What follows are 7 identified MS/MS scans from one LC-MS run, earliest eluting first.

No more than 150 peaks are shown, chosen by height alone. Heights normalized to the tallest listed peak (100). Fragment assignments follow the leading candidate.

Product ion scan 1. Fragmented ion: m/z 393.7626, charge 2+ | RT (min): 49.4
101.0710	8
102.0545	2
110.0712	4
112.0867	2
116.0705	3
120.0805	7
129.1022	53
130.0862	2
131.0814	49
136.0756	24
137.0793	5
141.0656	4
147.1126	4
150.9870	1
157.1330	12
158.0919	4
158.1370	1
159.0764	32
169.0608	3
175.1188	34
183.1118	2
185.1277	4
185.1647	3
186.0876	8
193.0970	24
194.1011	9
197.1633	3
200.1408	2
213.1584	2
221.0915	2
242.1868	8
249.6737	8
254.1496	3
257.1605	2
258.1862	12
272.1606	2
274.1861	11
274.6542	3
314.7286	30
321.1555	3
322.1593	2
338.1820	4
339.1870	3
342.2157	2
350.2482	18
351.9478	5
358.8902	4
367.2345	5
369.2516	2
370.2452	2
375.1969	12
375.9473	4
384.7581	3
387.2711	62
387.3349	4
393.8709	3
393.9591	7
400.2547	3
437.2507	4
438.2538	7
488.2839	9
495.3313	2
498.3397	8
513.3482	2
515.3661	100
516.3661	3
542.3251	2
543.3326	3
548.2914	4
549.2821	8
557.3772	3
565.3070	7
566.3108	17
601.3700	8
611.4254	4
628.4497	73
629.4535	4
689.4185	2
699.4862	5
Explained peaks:
- y1, 175.12
- y2, 274.19
- y3, 387.27
- y4, 515.37
- y4++, 258.19
- y5, 628.45
- y5++, 314.73
- y6, 699.49
- y6++, 350.25
- b2, 159.08
- b3, 272.16
- b4, 400.25
- y1-NH3, 158.09
- y2-NH3, 257.16
- y3-NH3, 370.25
- y4-NH3, 498.34
- y4-NH3++, 249.67
- y5-NH3, 611.43
- b2-H2O, 141.07
- b3-H2O, 254.15
- b5-H2O, 495.33
- a2, 131.08
- prec-H2O++, 384.76
- internal-AL-CO, 157.13
- internal-AL, 185.13
- internal-LV-CO, 185.16
- internal-LV, 213.16
- internal-LK, 242.19
- imm. R-NH3, 112.09
- internal-AL-CO M+1, 158.14
- y4 M+1, 516.37
- y5 M+1, 629.45
ID: SALKLVR
Probability: 99%
Protein: Cytochrome b-c1 complex subunit 2, mitochondrial (QCR2, P07257); Position in protein: 63-69

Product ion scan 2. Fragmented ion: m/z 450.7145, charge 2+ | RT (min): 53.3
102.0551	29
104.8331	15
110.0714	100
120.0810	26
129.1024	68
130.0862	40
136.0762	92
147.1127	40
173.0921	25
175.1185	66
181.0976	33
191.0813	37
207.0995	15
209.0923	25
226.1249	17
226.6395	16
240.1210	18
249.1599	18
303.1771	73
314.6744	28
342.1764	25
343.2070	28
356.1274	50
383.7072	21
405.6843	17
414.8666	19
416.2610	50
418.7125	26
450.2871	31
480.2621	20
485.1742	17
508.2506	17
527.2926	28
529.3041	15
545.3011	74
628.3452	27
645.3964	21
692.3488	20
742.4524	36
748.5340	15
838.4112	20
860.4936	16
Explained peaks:
- y1, 175.12
- y2, 303.18
- y3, 416.26
- y4, 545.30
- b2, 209.09
- b3, 356.13
- b4, 485.17
- y4-H2O, 527.29
- y5-CH4SO, 628.35
- b2-H2O, 191.08
- a2, 181.10
- imm. E, 102.06
ID: (pyro)-QPM(ox)ELQR
Probability: 99%
Protein: MIOREX complex component 3 (MRX3, P38172); Position in protein: 60-66

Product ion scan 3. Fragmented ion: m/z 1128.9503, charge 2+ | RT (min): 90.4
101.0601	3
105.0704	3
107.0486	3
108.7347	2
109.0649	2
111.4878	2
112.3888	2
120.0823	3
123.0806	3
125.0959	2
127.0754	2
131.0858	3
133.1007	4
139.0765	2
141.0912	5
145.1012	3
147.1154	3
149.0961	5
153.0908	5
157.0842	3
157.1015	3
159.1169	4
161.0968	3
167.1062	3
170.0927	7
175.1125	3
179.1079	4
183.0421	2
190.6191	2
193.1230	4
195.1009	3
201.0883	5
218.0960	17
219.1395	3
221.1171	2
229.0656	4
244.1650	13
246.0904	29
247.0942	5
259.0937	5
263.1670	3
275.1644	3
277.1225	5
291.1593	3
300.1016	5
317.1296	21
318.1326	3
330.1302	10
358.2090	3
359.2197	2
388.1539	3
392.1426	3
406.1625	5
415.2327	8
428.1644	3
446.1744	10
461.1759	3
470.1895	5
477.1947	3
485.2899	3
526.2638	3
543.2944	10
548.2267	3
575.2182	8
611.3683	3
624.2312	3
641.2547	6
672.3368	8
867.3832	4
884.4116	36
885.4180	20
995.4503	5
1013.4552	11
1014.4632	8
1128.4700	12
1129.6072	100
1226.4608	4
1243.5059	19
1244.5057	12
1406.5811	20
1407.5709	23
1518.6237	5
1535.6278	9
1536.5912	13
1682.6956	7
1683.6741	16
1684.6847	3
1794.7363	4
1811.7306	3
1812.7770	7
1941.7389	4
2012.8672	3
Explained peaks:
- y1, 147.12
- y2, 244.17
- y3, 358.21
- y4, 415.23
- y5, 543.29
- y6, 672.34
- y8, 884.41
- y9, 1013.46
- y11, 1243.51
- y12, 1406.58
- y13, 1535.63
- y14, 1682.70
- y15, 1811.73
- b2, 246.09
- b3, 317.13
- b4, 446.17
- b5, 575.22
- y5-NH3, 526.26
- y8-NH3, 867.38
- y9-H2O, 995.45
- y13-NH3, 1518.62
- y15-NH3, 1794.74
- b2-NH3, 229.07
- b3-NH3, 300.10
- b4-H2O, 428.16
- b10-H2O, 1226.46
- a2, 218.10
- internal-AE, 201.09
- internal-EE, 259.09
- internal-EF, 277.12
- internal-AEE, 330.13
- internal-EEF-H2O, 388.15
- internal-EEF, 406.16
- internal-MAEE, 461.18
- internal-PDEQ, 470.19
- internal-PDEQGN, 641.25
- imm. F, 120.08
- b2 M+1, 247.09
- b3 M+1, 318.13
- y8 M+1, 885.42
- y9 M+1, 1014.46
- y11 M+1, 1244.51
ID: NMAEEFEYDDEPDEQGNPK
Probability: 99%
Protein: Cytochrome c1, heme protein, mitochondrial (CYT1, P07143); Position in protein: 127-145

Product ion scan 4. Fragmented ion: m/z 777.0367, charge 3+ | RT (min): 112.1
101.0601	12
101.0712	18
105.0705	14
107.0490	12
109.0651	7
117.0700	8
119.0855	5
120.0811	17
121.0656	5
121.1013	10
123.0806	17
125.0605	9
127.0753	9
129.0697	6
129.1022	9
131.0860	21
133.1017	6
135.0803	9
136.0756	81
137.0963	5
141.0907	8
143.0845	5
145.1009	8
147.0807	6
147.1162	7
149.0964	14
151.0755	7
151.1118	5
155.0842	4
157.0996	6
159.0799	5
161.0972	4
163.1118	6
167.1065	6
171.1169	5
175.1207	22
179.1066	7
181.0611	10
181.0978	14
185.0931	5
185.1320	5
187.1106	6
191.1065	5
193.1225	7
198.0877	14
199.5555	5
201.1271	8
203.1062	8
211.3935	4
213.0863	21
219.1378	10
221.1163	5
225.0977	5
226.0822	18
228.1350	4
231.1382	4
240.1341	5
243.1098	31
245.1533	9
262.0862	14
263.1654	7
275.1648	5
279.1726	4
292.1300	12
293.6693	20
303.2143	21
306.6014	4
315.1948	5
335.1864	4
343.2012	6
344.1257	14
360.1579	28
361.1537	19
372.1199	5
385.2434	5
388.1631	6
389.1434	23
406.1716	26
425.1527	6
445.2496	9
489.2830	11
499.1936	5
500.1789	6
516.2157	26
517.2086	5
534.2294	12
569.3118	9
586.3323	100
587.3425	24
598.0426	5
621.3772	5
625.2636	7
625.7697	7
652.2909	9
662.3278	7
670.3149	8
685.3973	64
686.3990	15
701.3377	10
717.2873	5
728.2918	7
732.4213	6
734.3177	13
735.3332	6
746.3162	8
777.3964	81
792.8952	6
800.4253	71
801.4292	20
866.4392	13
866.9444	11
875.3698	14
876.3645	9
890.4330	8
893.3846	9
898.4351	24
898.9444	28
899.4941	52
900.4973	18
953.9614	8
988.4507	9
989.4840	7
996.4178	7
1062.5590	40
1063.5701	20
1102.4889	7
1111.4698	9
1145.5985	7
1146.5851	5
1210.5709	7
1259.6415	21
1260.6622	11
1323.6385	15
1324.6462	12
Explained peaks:
- y1, 175.12
- y2, 303.21
- y4, 489.28
- y5, 586.33
- y5++, 293.67
- y6, 685.40
- y6++, 343.20
- y7, 800.43
- y8, 899.49
- y9, 1062.56
- y11, 1323.64
- y11++, 662.33
- y15++, 898.44
- b2, 243.11
- b3, 406.17
- b4, 534.23
- b6, 746.32
- b7, 893.38
- y5-NH3, 569.31
- y10-CH4SO, 1145.60
- y11-CH4SO, 1259.64
- y15-CH4SO++, 866.44
- y16-NH3++, 953.96
- b2-H2O, 225.10
- b2-NH3, 226.08
- b3-H2O, 388.16
- b3-NH3, 389.14
- b4-H2O, 516.22
- b4-NH3, 517.21
- b6-H2O, 728.29
- b7-H2O, 875.37
- b8-H2O, 988.45
- b9-H2O, 1102.49
- a1, 101.07
- internal-PD-CO, 185.09
- internal-PD, 213.09
- internal-IN, 228.14
- internal-NM(ox), 262.09
- internal-YQ, 292.13
- internal-PDF, 360.16
- internal-NM(ox)Y, 425.15
- internal-PDFINM(ox), 734.32
- imm. F, 120.08
- imm. Y, 136.08
- y6 M+1, 686.40
- y7 M+1, 801.43
- y15-CH4SO++ M+1, 866.94
- y15++ M+1, 898.94
- y8 M+1, 900.50
- y9 M+1, 1063.57
- y11 M+1, 1324.65
ID: QNYQPDFINM(ox)YVDVPGEKR
Probability: 99%
Protein: Mitochondrial import inner membrane translocase subunit TIM21 (TIM21, P53220); Position in protein: 194-212

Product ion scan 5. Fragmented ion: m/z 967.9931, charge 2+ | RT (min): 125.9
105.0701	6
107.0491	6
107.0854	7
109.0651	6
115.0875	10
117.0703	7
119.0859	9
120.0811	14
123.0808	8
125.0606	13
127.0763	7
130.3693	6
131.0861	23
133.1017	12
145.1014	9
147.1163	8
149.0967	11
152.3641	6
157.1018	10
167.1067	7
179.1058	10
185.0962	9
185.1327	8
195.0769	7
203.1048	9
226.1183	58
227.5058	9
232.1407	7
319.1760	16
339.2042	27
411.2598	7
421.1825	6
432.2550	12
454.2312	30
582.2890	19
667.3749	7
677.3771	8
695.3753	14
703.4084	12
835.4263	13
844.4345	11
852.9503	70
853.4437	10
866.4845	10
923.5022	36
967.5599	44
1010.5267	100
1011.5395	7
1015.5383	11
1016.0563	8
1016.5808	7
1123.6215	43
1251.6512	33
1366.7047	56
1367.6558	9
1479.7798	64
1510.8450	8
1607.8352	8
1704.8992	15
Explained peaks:
- y2, 232.14
- y3, 319.18
- y4, 432.26
- y7, 703.41
- y8, 866.48
- y9, 923.50
- y10, 1010.53
- y11, 1123.62
- y12, 1251.65
- y13, 1366.70
- y14, 1479.78
- y15, 1607.84
- y16, 1704.90
- y16++, 852.95
- y16-NH3++, 844.43
- a2, 203.10
- internal-PQ, 226.12
- internal-PQL, 339.20
- internal-PQLD, 454.23
- internal-PQLDQ, 582.29
- internal-PQLDQI, 695.38
ID: TEPQLDQISGYSALLSGR
Probability: 99%
Protein: Acyl-coenzyme A oxidase (POX1, P13711); Position in protein: 321-338

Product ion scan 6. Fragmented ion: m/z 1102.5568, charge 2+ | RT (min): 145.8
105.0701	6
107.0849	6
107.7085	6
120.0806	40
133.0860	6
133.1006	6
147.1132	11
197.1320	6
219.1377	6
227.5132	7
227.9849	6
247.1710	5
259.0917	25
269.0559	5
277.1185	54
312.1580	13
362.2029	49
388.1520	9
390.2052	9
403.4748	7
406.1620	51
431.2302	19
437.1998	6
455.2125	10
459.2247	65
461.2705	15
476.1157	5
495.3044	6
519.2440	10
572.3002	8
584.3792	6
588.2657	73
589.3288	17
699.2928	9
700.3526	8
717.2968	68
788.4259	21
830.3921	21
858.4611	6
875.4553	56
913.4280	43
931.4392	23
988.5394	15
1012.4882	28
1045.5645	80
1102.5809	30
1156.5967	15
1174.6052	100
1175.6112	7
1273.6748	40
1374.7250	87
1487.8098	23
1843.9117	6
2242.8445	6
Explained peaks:
- y1, 147.11
- y3, 362.20
- y4, 461.27
- y5, 589.33
- y7, 788.43
- y8, 875.46
- y9, 988.54
- y10, 1045.56
- y11, 1174.61
- y12, 1273.67
- y13, 1374.73
- y14, 1487.81
- b3, 312.16
- b4, 459.22
- b5, 588.27
- b7, 830.39
- b8, 931.44
- y5-NH3, 572.30
- y11-H2O, 1156.60
- b6-H2O, 699.29
- b8-H2O, 913.43
- b9-H2O, 1012.49
- a4, 431.23
- internal-EE, 259.09
- internal-FE, 277.12
- internal-FEE-H2O, 388.15
- internal-IFE, 390.21
- internal-FEE, 406.16
- internal-IFEE, 519.24
- imm. F, 120.08
- y11 M+1, 1175.61
ID: (pyro)-QSIFEEITVEGLSAQQVSQK
Probability: 99%
Protein: Small ribosomal subunit protein mS45 (MRPS35, P53292); Position in protein: 155-174

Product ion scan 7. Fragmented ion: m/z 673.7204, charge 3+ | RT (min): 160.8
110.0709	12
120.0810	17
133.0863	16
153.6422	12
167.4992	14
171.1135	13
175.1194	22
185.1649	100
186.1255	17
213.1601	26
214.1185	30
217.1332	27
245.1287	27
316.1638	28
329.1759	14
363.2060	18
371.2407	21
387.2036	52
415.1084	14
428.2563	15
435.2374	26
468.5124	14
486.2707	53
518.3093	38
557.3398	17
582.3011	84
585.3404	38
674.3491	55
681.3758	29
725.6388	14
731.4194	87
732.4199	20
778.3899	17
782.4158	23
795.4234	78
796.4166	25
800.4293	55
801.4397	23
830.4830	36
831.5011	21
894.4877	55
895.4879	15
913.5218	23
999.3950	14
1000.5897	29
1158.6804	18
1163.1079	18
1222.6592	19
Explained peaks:
- y1, 175.12
- y3, 435.24
- y4, 582.30
- y5, 681.38
- y6, 795.42
- y7, 894.49
- y11, 1222.66
- b2, 213.16
- y3-CH4SO, 371.24
- y4-CH4SO, 518.31
- y6-CH4SO, 731.42
- y6-NH3, 778.39
- y9-CH4SO, 1000.59
- a2, 185.16
- internal-PFA, 316.16
- internal-PFAA, 387.20
- internal-PFAAV, 486.27
- internal-PFAAVV, 585.34
- imm. F, 120.08
- y6-CH4SO M+1, 732.42
- y7 M+1, 895.49
ID: LVPFAAVVSAGIVNVFLM(ox)R
Probability: 90%
Protein: Sideroflexin FSF1 (FSF1, Q12029); Position in protein: 184-202

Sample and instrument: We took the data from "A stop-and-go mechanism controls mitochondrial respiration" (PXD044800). Sample source (organism): Saccharomyces cerevisiae. The study asks how assembly of respiratory complex IV and ATP synthase (complex V) is coordinated in yeast mitochondria, identifying the protein Mra1 as a brake on complex IV assembly. Mitochondria from wild-type and knockout yeast were analysed by complexome profiling (blue-native gel slices) and by differential label-free proteomics of triplicate mitochondrial preparations. Experimental condition: material: mitochondria. Digestion enzyme: trypsin. Instrument of acquisition: Orbitrap Exploris 480.